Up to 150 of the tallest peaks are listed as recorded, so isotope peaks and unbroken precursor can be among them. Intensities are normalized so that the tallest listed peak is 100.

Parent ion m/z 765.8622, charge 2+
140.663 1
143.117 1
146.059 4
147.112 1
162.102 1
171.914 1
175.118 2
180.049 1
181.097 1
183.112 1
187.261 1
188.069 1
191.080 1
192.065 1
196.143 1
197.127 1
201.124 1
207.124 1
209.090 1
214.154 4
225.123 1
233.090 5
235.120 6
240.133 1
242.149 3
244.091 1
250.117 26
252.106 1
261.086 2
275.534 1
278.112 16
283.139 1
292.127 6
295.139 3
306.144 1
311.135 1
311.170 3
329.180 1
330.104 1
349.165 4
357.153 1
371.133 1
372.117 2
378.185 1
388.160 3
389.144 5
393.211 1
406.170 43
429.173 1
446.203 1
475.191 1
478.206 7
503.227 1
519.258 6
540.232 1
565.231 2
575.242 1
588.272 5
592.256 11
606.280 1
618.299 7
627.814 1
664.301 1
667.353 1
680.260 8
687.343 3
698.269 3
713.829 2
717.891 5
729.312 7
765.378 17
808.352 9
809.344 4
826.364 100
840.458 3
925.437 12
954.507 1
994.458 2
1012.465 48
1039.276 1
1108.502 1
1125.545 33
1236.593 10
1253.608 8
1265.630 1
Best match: NYQISVPHNESDK (0.99)
Chemical formula: C65H99N19O24
Precursor error: -0.8 ppm
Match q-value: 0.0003
Precursor neutral mass: 1529.710 Da
Annotation:
| m/z | ion |
|---|---|
| 147.112 | y1 |
| 183.112 | int. IS-H2O |
| 197.127 | int. VP |
| 201.124 | int. IS |
| 207.124 | int. PH-CO |
| 214.154 | int. QI-CO |
| 235.120 | int. PH |
| 242.149 | int. QI |
| 244.091 | int. NE |
| 250.117 | a2 |
| 252.106 | int. HN |
| 261.086 | b2-NH3 |
| 278.112 | b2 |
| 292.127 | int. YQ |
| 311.170 | int. QIS-H2O |
| 329.180 | int. QIS |
| 349.165 | y3 |
| 388.160 | b3-H2O |
| 389.144 | b3-NH3 |
| 406.170 | b3 |
| 478.206 | y4 |
| 519.258 | b4 |
| 565.231 | int. PHNES |
| 588.272 | b5-H2O |
| 592.256 | y5 |
| 606.280 | b5 |
| 618.299 | y11-H2O++ |
| 680.260 | int. PHNESD |
| 687.343 | b6-H2O |
| 729.312 | y6 |
| 808.352 | y7-H2O |
| 809.344 | y7-NH3 |
| 826.364 | y7 |
| 925.437 | y8 |
| 994.458 | y9-H2O |
| 1012.465 | y9 |
| 1108.502 | y10-NH3 |
| 1125.545 | y10 |
| 1236.593 | y11-NH3 |
| 1253.608 | y11 |

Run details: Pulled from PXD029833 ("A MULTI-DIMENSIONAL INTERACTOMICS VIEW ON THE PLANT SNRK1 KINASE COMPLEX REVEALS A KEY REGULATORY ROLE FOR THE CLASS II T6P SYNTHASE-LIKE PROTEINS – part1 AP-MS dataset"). Sample from Arabidopsis thaliana. The study maps the protein interaction landscape of the plant SnRK1 kinase complex in Arabidopsis. This part holds affinity purification–mass spectrometry runs of GSrhino-tagged SnRK1 subunits and interactors, expressed in cell cultures or seedlings, with some experiments using DSP cross-linking or digitonin. Proteins were digested with trypsin.